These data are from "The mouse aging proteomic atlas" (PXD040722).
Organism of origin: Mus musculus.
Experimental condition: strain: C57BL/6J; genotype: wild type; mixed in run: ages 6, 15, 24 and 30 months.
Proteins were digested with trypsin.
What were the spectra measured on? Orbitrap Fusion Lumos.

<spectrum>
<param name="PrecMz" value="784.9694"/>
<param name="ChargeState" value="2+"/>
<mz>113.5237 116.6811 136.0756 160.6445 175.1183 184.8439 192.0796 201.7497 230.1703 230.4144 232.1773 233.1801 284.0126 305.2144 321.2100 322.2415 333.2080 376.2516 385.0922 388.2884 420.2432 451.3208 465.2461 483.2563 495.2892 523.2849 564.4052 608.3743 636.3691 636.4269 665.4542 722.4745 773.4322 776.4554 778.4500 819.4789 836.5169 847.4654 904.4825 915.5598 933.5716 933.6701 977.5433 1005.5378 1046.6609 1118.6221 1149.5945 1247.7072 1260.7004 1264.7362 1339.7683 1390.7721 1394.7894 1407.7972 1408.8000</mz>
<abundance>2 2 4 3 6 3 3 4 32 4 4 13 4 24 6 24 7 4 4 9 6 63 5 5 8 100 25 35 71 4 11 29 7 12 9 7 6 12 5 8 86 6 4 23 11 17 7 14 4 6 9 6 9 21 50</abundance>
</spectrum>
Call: (tmtpro)-W(diox)LPNGTLK(tmtpro) (0.90)
Calculated monoisotopic mass: 1567.9219 Da | Bond coverage: 7 of 7 | Residues whose order the peaks leave open: none
Marked peaks: 305.21 -> tag ion; 451.32 -> y1+; 483.26 -> int. PNGTL; 495.29 -> a1+; 523.28 -> b1+; 564.41 -> y2+; 608.37 -> a2+; 636.37 -> b2+; 665.45 -> y3+; 722.47 -> y4+; 776.46 -> precursor-NH3++; 836.52 -> y5+; 847.47 -> b4+; 904.48 -> b5+; 915.56 -> y6-H2O+; 933.57 -> y6+; 977.54 -> a6+; 1005.54 -> b6+; 1046.66 -> y7+; 1118.62 -> b7+